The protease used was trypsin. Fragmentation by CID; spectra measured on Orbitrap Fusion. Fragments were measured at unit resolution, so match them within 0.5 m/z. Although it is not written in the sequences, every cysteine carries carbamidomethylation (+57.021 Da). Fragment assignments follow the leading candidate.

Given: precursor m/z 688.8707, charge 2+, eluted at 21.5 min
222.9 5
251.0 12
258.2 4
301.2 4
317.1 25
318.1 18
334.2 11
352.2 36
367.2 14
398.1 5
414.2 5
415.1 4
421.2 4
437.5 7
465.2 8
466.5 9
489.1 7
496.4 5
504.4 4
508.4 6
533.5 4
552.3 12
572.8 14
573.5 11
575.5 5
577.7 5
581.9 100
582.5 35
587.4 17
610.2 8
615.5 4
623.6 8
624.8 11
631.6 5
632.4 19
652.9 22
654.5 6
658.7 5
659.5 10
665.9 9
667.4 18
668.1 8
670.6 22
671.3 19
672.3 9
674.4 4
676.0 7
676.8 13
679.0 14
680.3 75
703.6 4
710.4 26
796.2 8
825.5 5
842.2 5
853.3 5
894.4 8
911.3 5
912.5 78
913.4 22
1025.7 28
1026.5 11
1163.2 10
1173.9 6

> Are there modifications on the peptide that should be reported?
No, there is none to report.

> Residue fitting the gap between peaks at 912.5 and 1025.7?
The gap comes to 113.2. The residue that fits is leucine or isoleucine (L/I), residue mass 113.1.

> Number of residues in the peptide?
13 residues long.

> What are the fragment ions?
367.2: y3 | 710.4: y7 | 912.5: y9 | 1025.7: y10 | 581.9: y11++ | 632.4: y12++ | 352.2: b3 | 465.2: b4 | 667.4: b6 | 587.4: b11++ | 572.8: y11-H2O++ | 334.2: b3-H2O | 437.5: a4 | 552.3: y5 or b5 | 680.3: prec-H2O++ | 913.4: y9 isotope

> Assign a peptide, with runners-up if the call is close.
ITHISDTGGKYGK
Est. probability: 0.99

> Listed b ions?
b3, b4, b6 and b11.

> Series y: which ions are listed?
y3, y7, y9, y10, y11 and y12.

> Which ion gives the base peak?
At m/z 581.9: y11++, corresponding to the last 11 residues (HISDTGGKYGK), charge 2+.